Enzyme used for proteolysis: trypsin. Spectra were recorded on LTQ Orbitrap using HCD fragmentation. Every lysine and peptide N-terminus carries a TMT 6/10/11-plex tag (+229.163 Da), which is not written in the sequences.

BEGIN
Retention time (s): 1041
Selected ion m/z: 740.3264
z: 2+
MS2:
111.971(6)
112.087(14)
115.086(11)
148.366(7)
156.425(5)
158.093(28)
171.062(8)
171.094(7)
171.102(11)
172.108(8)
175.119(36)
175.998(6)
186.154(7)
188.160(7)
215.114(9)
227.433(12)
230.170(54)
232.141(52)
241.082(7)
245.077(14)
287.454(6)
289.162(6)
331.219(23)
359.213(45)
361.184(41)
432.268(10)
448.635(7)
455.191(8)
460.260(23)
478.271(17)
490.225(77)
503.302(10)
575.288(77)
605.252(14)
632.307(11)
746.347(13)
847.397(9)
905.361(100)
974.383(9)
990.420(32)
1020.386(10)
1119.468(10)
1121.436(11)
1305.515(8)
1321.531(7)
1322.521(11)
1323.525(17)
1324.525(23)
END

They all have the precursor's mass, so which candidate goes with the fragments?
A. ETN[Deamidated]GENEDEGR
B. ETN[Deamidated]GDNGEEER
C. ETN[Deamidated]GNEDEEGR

Candidate C. Count of matched b and y ions: 13 for A, 9 for B and 16 for C.

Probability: 99%
Annotation: 905.361: y8; 490.225: y4; 575.288: b3; 230.170: whole tag; 232.141: y2; 359.213: b1; 361.184: y3; 175.119: y1; 990.420: b7; 158.093: y1-NH3; 331.219: a1; 460.260: b2; 605.252: y5; 112.087: imm(R-NH3); 245.077: internal-ED; 746.347: b5; 632.307: b4; 1121.436: y10; 432.268: a2; 1020.386: y9; 1119.468: b8; 215.114: y2-NH3; 1305.515: b10